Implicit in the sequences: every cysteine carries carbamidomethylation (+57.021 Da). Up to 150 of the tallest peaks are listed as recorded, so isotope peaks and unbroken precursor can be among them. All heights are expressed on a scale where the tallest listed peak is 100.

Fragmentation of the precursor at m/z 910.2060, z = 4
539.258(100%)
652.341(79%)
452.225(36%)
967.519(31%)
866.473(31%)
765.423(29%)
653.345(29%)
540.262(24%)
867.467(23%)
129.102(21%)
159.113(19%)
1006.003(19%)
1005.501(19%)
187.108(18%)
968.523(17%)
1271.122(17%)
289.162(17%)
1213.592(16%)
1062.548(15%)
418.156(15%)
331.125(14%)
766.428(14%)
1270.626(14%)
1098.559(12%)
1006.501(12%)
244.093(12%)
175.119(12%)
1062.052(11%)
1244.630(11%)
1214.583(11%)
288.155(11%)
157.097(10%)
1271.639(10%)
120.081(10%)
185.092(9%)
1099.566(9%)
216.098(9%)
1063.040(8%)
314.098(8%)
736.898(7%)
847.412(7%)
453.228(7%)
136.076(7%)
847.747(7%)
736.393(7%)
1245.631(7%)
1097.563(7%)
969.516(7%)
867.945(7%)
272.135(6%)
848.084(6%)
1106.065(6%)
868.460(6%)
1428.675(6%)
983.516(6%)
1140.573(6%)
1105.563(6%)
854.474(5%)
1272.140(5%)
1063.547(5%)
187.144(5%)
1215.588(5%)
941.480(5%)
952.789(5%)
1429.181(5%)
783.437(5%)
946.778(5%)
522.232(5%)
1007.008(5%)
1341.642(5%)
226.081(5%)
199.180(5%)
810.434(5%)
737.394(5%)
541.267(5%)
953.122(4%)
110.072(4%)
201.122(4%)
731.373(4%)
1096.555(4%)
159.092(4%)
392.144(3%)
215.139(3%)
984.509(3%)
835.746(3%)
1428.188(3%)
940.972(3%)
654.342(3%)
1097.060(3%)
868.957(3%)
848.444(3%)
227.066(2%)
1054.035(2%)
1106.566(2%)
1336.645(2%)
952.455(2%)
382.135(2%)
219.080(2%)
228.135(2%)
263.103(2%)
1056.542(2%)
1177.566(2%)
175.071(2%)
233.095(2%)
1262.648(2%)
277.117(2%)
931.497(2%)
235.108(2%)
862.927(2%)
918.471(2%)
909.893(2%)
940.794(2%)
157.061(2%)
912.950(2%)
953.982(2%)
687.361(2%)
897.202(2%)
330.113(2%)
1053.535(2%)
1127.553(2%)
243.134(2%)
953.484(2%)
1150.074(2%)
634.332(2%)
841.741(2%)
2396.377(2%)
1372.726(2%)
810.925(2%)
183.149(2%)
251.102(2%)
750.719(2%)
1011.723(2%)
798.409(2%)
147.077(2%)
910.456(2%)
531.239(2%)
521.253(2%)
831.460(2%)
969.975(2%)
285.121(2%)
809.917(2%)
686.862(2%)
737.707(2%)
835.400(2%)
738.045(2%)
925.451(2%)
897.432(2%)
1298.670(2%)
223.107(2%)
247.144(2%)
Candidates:
#1 SVTPERIAENFKVFDFELSSQDMTTLLSYNR (99%)
Mass error: +4.9 ppm | Explained intensity: 78% | Bond coverage: 24 of 30 | Protein match: Aldo-keto reductase family 1 member B1 (AKR1B1, P15121)
Peaks accounted for:
mz,ion
175.119,y1
289.162,y2
452.225,y3
539.258,y4
652.341,y5
765.423,y6
866.473,y7
967.519,y8
1098.559,y9
1213.592,y10
1341.642,y11
1428.675,y12
1428.188,y24++
952.455,y24+++
187.108,b2
288.155,b3
783.437,b7
854.474,b8
983.516,b9
1097.563,b10
1244.630,b11
1372.726,b12
686.862,b12++
736.393,b13++
940.972,b16++
1005.501,b17++
1062.052,b18++
1105.563,b19++
1270.626,b22++
847.412,b22+++
272.135,y2-NH3
521.253,y4-H2O
522.232,y4-NH3
634.332,y5-H2O
1053.535,b18-NH3++
1096.555,b19-H2O++
1140.573,b20-NH3++
159.113,a2
147.077,internal-SS-CO
157.061,internal-SS-H2O
175.071,internal-SS
187.144,internal-TL-CO
201.122,internal-VT
215.139,internal-TL
216.098,internal-SQ
223.107,internal-SY-CO
226.081,internal-EN-H2O
233.095,internal-MT
235.108,internal-FD-CO
243.134,internal-EL
244.093,internal-EN
247.144,internal-VF
251.102,internal-SY
263.103,internal-FD
277.117,internal-FE
331.125,internal-SQD
392.144,internal-DFE
418.156,internal-SSQD
120.081,immonium F
136.076,immonium Y
453.228,y3 13C
540.262,y4 13C
541.267,y4 13C2
653.345,y5 13C
687.361,b12++ 13C
736.898,b13++ 13C
737.394,b13++ 13C2
766.428,y6 13C
847.747,b22+++ 13C
848.084,b22+++ 13C2
941.480,b16++ 13C
952.789,y24+++ 13C
953.122,y24+++ 13C2
968.523,y8 13C
1006.003,b17++ 13C
1006.501,b17++ 13C2
1007.008,b17++ 13C3
1054.035,b18-NH3++ 13C
1062.548,b18++ 13C
1097.060,b19-H2O++ 13C
1099.566,y9 13C
1106.065,b19++ 13C
1106.566,b19++ 13C2
1245.631,b11 13C
1271.122,b22++ 13C

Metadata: The material is from Homo sapiens. Peptides were produced with trypsin as the protease. The experiment used HCD for fragmentation.